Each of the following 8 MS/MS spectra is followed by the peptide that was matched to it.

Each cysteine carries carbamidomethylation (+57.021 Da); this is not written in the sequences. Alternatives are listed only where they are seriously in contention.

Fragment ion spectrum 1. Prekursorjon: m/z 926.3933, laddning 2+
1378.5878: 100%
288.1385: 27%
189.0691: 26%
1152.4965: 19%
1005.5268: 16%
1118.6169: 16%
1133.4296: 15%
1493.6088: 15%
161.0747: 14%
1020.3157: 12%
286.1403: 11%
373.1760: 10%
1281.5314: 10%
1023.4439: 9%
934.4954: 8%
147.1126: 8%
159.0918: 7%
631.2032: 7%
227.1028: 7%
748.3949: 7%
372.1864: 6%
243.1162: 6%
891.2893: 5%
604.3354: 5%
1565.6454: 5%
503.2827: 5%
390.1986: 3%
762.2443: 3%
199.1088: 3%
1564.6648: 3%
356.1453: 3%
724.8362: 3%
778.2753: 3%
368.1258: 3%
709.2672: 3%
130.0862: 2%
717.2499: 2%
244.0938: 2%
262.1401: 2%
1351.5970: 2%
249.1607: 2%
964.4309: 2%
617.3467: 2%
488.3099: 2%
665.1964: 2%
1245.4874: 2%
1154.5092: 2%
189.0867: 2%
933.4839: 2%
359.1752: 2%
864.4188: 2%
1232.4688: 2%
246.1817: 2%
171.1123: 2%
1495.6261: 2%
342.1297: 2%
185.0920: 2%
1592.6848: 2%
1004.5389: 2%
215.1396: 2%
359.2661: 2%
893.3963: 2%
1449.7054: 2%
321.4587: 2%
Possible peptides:
1. GMVADPEECDMEELVK (prob. 99%)
Protein match: NADPH--cytochrome P450 reductase (LOC113507001, A0A7E5WXT0)
Stretches of unproven order: G1-M2, C9-D10
Peak identities:
ion	m/z
y1-NH3	130.0862
y1	147.1126
a2	161.0747
internal-VA	171.1123
b2	189.0691
internal-PE-CO	199.1088
internal-PE	227.1028
y2	246.1817
internal-VAD	286.1403
b3	288.1385
internal-DPE	342.1297
internal-PEE	356.1453
b4	359.1752
y3	359.2661
y4	488.3099
y5	617.3467
internal-PEECD	631.2032
y6	748.3949
internal-PEECDM	762.2443
y8	1023.4439
y9	1152.4965
y10	1281.5314
y11	1378.5878
y12	1493.6088
y13	1564.6648

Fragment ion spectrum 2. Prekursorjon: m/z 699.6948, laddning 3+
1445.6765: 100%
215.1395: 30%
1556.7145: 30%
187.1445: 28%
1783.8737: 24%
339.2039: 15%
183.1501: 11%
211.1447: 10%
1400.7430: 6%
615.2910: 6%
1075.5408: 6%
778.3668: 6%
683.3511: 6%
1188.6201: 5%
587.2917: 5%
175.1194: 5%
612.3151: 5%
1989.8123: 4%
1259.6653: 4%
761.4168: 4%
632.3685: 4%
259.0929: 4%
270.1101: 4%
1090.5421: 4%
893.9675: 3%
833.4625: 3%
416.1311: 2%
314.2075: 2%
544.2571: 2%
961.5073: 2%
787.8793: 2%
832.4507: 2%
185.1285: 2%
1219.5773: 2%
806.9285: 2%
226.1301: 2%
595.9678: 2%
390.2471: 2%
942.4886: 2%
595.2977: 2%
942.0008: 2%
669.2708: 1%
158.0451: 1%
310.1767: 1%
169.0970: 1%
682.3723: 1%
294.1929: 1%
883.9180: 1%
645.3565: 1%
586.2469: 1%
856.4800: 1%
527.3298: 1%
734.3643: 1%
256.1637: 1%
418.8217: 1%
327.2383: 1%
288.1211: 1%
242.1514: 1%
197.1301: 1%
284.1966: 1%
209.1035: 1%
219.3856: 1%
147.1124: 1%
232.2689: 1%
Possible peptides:
1. TLVPIQPEEEEAEEISKR (prob. 99%)
Stretches of unproven order: T1-L2, P4-Q6, P7-E8, E14-I15, S16-K17
Peak identities:
ion	m/z
y1	175.1194
internal-PI-CO	183.1501
a2	187.1445
b2-H2O	197.1301
internal-PI	211.1447
b2	215.1395
internal-IQ	242.1514
internal-EE	259.0929
b3	314.2075
internal-PIQ	339.2039
y3	390.2471
y15³⁺	595.2977
y5	632.3685
y6	761.4168
y13-H2O²⁺	778.3668
y7	832.4507
y9	1090.5421
y10	1219.5773
y12	1445.6765
y13-NH3	1556.7145
y15	1783.8737

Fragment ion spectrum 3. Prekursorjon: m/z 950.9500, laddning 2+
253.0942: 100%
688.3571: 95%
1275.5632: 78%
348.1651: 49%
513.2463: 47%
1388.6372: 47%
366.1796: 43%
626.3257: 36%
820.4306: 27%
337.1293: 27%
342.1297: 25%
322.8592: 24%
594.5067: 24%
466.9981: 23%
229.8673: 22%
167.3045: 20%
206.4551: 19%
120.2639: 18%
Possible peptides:
1. HDLFIASADENPEDISK (prob. 90%)
Protein match: Elongator complex protein 4 (LOC113508263, A0A7E5X1H9)
Stretches of unproven order: H1-D2, A6-N11, P12-K17
Peak identities:
ion	m/z
b2	253.0942
internal-PED	342.1297
b3-H2O	348.1651
b3	366.1796
b4	513.2463
b5	626.3257
y6	688.3571
y12	1275.5632
y13	1388.6372

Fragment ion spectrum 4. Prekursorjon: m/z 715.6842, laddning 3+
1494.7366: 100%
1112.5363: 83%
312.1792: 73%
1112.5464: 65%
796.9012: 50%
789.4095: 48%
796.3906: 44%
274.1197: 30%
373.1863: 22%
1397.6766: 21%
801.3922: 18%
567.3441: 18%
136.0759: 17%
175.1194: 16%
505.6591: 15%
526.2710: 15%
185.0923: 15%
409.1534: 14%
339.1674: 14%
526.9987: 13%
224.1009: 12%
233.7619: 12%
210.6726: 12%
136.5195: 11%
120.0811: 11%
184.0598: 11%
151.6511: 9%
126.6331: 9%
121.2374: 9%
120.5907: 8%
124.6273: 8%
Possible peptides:
1. GFSVYPPPSTPPEPAPPDHR (prob. 90%)
Stretches of unproven order: G1-Y5, P8-T10, P11-E13, P14-D18
Peak identities:
ion	m/z
imm F	120.0811
imm Y	136.0759
y1	175.1194
internal-PS	185.0923
b3-H2O	274.1197
y2	312.1792
b4-H2O	373.1863
y7	789.4095
y15²⁺	796.3906
b11-H2O	1112.5363
y10	1112.5464
y13	1397.6766
y14	1494.7366

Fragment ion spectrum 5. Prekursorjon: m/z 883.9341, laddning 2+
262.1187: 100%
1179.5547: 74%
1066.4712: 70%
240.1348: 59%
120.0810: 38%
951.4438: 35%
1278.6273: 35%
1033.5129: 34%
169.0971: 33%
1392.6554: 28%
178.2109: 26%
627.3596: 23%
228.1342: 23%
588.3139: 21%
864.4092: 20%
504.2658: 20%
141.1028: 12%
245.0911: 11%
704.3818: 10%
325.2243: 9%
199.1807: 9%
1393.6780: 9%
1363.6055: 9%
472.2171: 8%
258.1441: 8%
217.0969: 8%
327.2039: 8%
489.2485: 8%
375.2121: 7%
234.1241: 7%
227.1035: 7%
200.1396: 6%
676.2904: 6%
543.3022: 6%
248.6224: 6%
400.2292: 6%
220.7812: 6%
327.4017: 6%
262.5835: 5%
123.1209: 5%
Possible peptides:
1. FNLNVLDSCSIEVEK (prob. 99%)
Protein match: Protein claret segregational-like (LOC113506225, A0A7E5WVL1)
Stretches of unproven order: F1-N2, L3-N4, S10-I11, V13-K15
Peak identities:
ion	m/z
imm F	120.0810
internal-NL-CO	200.1396
internal-NL	228.1342
a2	234.1241
b2-NH3	245.0911
y2-H2O	258.1441
b2	262.1187
internal-LNV	327.2039
b4-NH3	472.2171
b4	489.2485
y4	504.2658
b5	588.3139
y6	704.3818
y7	864.4092
y8	951.4438
y9	1066.4712
y10	1179.5547
y11	1278.6273
b12	1392.6554

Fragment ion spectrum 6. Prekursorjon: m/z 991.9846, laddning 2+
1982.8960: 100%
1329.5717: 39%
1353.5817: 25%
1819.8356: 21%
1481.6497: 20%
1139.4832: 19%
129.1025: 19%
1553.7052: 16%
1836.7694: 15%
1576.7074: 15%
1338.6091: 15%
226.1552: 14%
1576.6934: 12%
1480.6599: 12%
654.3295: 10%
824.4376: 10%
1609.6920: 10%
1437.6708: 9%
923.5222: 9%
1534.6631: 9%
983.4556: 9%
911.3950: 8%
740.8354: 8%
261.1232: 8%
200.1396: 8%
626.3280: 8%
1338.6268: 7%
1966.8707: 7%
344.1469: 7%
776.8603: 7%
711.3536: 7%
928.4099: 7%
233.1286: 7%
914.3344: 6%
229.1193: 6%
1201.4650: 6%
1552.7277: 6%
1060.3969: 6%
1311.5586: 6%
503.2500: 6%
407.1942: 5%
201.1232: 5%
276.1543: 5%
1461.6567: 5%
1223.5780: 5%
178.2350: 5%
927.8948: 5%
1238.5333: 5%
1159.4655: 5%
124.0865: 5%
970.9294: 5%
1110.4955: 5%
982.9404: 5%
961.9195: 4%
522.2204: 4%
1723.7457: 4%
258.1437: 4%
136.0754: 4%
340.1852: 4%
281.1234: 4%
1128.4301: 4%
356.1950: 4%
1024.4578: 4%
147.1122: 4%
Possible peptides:
1. AKPKPQDDDDLDVDIDAI (prob. 90%)
Protein match: Eukaryotic translation initiation factor 5 (LOC113495776, A0A7E5VQ98)
Stretches of unproven order: A1-K2, P3-D10, I15-I18
Peak identities:
ion	m/z
b2	200.1396
b14²⁺	776.8603
parent-NH3²⁺	983.4556
b10	1110.4955
b11	1223.5780
b12	1338.6091
b13	1437.6708
b14-H2O	1534.6631
b14	1552.7277

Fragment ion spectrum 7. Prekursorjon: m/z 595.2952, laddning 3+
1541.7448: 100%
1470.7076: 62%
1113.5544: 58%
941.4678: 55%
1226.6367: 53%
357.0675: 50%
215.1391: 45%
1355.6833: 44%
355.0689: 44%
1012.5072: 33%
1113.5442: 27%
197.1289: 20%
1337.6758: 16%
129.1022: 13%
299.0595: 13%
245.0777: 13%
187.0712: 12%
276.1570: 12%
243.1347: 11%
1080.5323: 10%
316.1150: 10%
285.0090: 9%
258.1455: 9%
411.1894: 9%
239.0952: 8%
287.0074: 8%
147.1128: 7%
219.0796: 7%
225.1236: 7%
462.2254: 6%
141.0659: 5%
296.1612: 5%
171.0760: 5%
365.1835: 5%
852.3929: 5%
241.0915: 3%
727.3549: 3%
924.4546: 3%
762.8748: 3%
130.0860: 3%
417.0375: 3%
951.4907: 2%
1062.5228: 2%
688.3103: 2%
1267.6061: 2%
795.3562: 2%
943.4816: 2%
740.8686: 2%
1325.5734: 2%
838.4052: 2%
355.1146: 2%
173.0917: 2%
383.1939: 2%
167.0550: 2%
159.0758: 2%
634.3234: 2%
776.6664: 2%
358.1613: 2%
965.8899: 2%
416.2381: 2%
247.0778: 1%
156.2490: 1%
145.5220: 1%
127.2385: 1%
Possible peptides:
1. ELADELTAPRPEGEEK (prob. 99%)
Stretches of unproven order: E1-L2, P9-R10, P11-E14
Peak identities:
ion	m/z
y1-H2O	129.1022
y1-NH3	130.0860
y1	147.1128
internal-AD-CO	159.0758
internal-TA	173.0917
internal-AD	187.0712
a2	215.1391
b2-H2O	225.1236
b2	243.1347
internal-DE	245.0777
y2-H2O	258.1455
y2	276.1570
b3-H2O	296.1612
internal-ADE	316.1150
internal-DEL	358.1613
b4-H2O	411.1894
y6	688.3103
y8	941.4678
y9	1012.5072
y10	1113.5544
y11	1226.6367
y12-H2O	1337.6758
y12	1355.6833
y13	1470.7076
y14	1541.7448

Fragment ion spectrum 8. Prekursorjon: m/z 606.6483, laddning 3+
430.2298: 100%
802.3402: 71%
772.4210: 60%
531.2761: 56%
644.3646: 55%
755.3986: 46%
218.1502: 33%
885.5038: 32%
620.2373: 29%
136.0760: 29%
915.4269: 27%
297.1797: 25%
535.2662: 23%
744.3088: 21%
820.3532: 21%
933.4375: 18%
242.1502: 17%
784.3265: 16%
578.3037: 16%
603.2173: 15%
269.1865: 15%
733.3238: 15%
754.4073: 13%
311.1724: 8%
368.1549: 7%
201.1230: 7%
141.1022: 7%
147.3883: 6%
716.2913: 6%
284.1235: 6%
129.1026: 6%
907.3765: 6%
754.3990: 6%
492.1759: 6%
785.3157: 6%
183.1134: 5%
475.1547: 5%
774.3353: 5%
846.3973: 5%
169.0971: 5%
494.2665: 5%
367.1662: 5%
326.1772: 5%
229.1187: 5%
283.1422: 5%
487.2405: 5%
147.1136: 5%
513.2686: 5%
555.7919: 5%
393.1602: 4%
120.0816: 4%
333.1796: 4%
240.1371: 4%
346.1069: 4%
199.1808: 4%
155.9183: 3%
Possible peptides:
1. QSM(+15.99)EQLSLIQITPDAK (prob. 99%)
Stretches of unproven order: Q1-E4
Peak identities:
ion	m/z
y1-H2O	129.1026
y1	147.1136
y2-NH3	201.1230
y2	218.1502
internal-QL	242.1502
internal-PDA	284.1235
y3	333.1796
b3-NH3	346.1069
y4	430.2298
b4-NH3	475.1547
b4	492.1759
y5-H2O	513.2686
y5	531.2761
b5-NH3	603.2173
b5	620.2373
y6	644.3646
b6-NH3	716.2913
b6	733.3238
y7-H2O	754.4073
y7-NH3	755.3986
y7	772.4210
b7-H2O	802.3402
b7	820.3532
y8	885.5038
b8-H2O	915.4269
b8	933.4375

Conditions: Species in the dataset: Spodoptera frugiperda and Trichoplusia ni. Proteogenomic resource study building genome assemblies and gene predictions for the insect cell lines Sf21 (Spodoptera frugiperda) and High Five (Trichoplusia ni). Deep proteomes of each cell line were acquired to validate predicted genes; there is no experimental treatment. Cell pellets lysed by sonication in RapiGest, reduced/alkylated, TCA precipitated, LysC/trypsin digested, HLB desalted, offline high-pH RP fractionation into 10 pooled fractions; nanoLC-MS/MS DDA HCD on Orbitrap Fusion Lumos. Digestion was done with trypsin. Note that fragments of known charge are reported as if singly charged.